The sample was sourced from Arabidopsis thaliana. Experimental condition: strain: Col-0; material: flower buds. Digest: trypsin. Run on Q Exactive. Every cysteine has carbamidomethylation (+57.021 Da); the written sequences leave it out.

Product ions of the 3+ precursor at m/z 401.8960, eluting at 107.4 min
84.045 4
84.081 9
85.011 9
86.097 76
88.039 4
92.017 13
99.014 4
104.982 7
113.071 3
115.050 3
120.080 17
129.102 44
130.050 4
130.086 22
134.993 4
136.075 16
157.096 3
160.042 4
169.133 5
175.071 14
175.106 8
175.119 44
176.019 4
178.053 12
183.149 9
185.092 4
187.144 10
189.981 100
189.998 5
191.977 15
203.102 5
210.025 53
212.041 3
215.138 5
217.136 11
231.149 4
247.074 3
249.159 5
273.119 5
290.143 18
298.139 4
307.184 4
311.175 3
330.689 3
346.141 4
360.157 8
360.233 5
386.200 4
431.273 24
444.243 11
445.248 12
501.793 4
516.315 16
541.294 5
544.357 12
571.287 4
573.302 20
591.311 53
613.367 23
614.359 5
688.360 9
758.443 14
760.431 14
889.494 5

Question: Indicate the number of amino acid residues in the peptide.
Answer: It contains 10 residues.

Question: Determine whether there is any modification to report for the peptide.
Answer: Yes, deamidation on N1.

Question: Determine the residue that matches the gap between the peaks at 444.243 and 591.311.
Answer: The step is 147.068; phenylalanine (F) has residue mass 147.068 and matches it.

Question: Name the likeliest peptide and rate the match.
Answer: N(deam)SIKFPILDR - high

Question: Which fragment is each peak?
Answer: [(175.12, "y1"), (290.14, "y2"), (516.32, "y4"), (613.37, "y5"), (307.18, "y5(2+)"), (760.43, "y6"), (444.24, "b4"), (591.31, "b5"), (688.36, "b6"), (273.12, "y2-NH3"), (386.20, "y3-NH3"), (298.14, "b3-H2O"), (573.30, "b5-H2O"), (88.04, "a1"), (175.07, "a2"), (84.08, "immonium K-NH3"), (86.10, "immonium L/I"), (120.08, "immonium F")]

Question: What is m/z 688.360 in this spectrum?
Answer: That peak, m/z 688.360, is b6: the first 6 residues (NSIKFP), charge 1+.

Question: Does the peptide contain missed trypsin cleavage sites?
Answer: 1 skipped, after K4.